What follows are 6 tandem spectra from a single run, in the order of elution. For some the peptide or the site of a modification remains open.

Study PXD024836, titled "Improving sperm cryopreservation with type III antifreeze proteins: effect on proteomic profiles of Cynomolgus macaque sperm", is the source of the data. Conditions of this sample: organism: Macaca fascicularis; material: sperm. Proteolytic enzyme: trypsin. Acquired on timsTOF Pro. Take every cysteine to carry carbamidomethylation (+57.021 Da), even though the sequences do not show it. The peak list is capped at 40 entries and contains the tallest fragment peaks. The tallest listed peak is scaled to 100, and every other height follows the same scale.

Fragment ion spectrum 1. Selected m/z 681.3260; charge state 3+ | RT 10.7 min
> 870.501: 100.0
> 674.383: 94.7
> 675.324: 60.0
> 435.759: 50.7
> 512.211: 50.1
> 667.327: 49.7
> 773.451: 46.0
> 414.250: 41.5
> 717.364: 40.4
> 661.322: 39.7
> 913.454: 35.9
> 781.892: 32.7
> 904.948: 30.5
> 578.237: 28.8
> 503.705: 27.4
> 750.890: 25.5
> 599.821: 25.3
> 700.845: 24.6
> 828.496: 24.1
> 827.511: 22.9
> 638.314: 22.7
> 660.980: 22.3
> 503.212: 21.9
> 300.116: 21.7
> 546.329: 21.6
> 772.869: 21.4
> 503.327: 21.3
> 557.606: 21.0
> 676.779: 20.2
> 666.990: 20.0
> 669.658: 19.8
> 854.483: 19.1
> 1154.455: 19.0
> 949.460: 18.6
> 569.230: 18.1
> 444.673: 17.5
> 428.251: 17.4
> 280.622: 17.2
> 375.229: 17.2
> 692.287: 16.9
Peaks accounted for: y3 = 375.229; y4 = 546.329; y5 = 674.383; y6 = 773.451; y7 = 870.501; y7²⁺ = 435.759; y12²⁺ = 717.364; y15²⁺ = 913.454; y16³⁺ = 638.314; b3-H2O = 300.116; b9-H2O²⁺ = 512.211; b10-H2O = 1154.455; parent-H2O³⁺ = 675.324
Matches:
1) ESTYQGHHTMPVQK(+43.01)SLR (0.40)

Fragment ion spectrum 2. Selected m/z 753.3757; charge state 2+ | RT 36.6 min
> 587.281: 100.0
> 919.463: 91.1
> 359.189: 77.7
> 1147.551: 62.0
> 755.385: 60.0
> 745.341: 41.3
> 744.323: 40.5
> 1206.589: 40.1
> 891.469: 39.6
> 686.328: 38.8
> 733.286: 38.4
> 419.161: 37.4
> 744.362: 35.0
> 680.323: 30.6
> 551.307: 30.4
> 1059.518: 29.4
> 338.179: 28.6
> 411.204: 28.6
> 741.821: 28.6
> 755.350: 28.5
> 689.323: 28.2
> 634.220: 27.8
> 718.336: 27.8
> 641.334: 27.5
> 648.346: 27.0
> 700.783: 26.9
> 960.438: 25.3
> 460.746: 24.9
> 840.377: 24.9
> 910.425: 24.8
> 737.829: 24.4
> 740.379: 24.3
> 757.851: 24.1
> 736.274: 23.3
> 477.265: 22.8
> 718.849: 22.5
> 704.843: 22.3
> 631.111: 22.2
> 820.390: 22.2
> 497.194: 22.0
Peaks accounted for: y3 = 359.189; y5 = 587.281; y12²⁺ = 641.334; b3 = 338.179; b5 = 551.307; b6 = 648.346; b8 = 820.390; b9 = 919.463; b11 = 1147.551; b13²⁺ = 680.323; y8-H2O = 840.377; a9 = 891.469; parent-H2O²⁺ = 744.362
Matches:
1) SHLGRPDGVPMPDK (0.98)
Backbone bonds with an ion: 8 of 13

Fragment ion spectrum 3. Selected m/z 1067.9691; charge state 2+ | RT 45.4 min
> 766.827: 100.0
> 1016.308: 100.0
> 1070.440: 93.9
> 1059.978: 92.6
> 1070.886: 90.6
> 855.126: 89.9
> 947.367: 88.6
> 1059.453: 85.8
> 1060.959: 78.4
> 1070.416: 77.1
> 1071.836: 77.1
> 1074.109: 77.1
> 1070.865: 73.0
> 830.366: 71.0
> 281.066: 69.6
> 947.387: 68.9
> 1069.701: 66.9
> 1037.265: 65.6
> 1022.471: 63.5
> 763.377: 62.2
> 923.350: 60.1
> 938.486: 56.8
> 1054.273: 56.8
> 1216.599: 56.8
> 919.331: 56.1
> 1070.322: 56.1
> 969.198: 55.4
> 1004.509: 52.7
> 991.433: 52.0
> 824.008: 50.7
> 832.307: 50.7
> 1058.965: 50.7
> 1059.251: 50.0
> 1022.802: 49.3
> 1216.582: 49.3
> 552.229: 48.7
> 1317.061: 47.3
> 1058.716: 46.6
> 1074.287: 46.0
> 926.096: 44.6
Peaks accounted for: y6 = 763.377; y8 = 1004.509; y10 = 1216.599; b7 = 832.307; parent-H2O²⁺ = 1058.965; parent-NH3²⁺ = 1059.453
Matches:
1) FCCHGGLSPDLQSMEQIR (0.60)

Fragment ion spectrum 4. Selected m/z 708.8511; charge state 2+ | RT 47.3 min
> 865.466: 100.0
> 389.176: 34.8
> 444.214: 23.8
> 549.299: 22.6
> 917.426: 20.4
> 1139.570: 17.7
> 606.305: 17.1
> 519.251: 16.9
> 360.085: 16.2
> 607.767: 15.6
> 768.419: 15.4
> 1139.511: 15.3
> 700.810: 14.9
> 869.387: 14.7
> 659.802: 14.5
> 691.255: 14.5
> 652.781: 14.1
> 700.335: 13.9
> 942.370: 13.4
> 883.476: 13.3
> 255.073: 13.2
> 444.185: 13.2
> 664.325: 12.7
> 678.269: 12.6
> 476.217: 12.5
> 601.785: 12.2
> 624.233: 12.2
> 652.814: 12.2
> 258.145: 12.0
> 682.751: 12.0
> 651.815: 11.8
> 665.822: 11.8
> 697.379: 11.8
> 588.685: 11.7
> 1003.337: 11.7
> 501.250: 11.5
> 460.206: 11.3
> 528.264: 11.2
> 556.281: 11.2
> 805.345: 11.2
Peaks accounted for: y6 = 697.379; y7 = 768.419; y8 = 865.466; b3 = 389.176; y2-NH3 = 258.145; y10-NH3 = 1139.570; y11-NH3²⁺ = 651.815; parent-NH3²⁺ = 700.335
Matches:
1) PYQYPALT(-18.01)PEQK (0.25)
2) PYQYPALTPE(-18.01)QK (0.15)
The peaks do not settle the modification site.

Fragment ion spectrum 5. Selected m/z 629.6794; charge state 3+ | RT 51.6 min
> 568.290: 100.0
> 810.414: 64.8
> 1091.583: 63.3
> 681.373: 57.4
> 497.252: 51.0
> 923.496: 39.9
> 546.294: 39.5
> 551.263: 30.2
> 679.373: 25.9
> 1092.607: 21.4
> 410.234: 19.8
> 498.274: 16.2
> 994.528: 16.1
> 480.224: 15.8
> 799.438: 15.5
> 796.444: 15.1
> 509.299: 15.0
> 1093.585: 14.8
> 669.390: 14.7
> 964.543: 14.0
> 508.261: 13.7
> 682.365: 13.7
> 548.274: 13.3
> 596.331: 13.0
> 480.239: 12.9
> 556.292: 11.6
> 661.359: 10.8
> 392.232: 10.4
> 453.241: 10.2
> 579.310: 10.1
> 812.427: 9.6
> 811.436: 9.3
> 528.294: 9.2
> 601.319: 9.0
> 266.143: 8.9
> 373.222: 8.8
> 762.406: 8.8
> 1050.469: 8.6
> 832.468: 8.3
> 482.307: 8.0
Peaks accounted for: y4 = 497.252; y5 = 568.290; y6 = 681.373; y7 = 810.414; y8 = 923.496; y9 = 994.528; y10 = 1091.583; y10²⁺ = 546.294; b8 = 796.444; b10 = 964.543; y4-NH3 = 480.224; y5-NH3 = 551.263; y8-H2O²⁺ = 453.241; b5-NH3 = 480.239; b7-H2O = 679.373
Matches:
1) IS(-18.01)SVQSIVPALEIANAHR (0.15)
2) ISS(-18.01)VQSIVPALEIANAHR (0.15)
3) ISSVQS(-18.01)IVPALEIANAHR (0.10)
The peaks do not settle the modification site.

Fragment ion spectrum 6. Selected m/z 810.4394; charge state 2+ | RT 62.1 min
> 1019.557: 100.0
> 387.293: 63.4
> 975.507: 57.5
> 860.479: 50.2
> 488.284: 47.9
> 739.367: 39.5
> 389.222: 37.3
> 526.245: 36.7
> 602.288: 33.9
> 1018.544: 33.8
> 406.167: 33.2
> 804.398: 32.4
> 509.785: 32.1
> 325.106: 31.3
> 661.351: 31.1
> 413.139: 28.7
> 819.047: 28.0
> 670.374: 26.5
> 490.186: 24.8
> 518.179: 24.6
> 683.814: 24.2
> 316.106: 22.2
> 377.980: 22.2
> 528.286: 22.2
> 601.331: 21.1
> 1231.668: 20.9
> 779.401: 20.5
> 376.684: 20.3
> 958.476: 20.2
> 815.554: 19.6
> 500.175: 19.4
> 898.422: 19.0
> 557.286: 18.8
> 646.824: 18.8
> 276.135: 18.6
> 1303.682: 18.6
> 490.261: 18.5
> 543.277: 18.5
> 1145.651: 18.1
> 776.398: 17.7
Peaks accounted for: y6 = 661.351; y9 = 1018.544; y9²⁺ = 509.785; y11 = 1231.668; b3 = 389.222; b4 = 488.284; y5-NH3 = 543.277
Matches:
1) IFQVNPFLTQVTGR (0.50)